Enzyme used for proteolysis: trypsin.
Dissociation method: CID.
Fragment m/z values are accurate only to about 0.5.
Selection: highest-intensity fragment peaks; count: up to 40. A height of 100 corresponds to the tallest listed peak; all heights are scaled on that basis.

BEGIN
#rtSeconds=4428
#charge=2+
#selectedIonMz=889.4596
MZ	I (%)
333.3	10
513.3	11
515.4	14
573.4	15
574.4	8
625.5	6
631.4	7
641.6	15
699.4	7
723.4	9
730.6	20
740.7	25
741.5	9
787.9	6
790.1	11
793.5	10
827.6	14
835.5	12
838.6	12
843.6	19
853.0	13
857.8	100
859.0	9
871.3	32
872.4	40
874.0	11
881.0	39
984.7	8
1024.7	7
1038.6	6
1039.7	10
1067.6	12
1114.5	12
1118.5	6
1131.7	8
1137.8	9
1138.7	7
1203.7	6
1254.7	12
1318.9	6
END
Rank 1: SIFLDAM(ox)EDVQPLKR
Estimated probability: 90%
Calculated monoisotopic mass: 1776.9080 Da | Precursor error: -1.9 ppm | Explained intensity: 19% | Order not shown by the fragments: S1-A6, E8-D9, P12-R15
Ions assigned: 513.3: y4, 641.6: y5, 740.7: y6, 741.5: y6+i, 838.6: y7-NH3, 984.7: y8, 1038.6: b9, 1131.7: y9, 1137.8: b10, 1138.7: b10+i